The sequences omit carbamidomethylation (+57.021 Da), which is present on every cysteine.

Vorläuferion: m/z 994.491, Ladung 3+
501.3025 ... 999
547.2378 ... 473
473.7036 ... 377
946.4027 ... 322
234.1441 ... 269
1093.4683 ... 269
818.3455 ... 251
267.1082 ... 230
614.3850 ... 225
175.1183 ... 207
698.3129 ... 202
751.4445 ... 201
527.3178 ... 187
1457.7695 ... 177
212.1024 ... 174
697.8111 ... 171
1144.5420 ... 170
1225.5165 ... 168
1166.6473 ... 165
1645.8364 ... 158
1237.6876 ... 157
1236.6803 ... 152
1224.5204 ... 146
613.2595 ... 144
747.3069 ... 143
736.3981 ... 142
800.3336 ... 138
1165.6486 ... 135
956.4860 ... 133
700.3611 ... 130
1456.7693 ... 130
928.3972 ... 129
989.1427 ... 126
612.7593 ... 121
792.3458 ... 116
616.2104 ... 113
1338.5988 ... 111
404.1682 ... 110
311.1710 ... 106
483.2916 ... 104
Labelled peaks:
y_2 234.1441
b_2 267.1082
b_3 404.1682
b_8++ 473.7036
y_5-H2O 483.2916
y_5 501.3025
b_9++ 547.2378
b_10++ 612.7593
b_10++ iso1 613.2595
y_6 614.3850
b_5-H2O 616.2104
b_12++ 697.8111
b_12++ iso1 698.3129
b_6 747.3069
y_7 751.4445
b_7-H2O 800.3336
b_7 818.3455
b_8-H2O 928.3972
b_8 946.4027
b_9 1093.4683
y_11 1165.6486
y_11 iso1 1166.6473
b_10 1224.5204
b_10 iso1 1225.5165
y_12 1236.6803
y_12 iso1 1237.6876
y_14 1456.7693
y_14 iso1 1457.7695
Peptide call: EHHDDLAQFMLGMGYATEALHLPGISK 90%
Elemental formula: C132H201N35O40S2 | Cleavages seen: 15 of 26 | Precursor neutral mass: 2980.451 Da

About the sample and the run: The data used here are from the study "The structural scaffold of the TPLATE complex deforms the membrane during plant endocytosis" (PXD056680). The sample comes from Arabidopsis thaliana. The protein sample was treated with trypsin for digestion.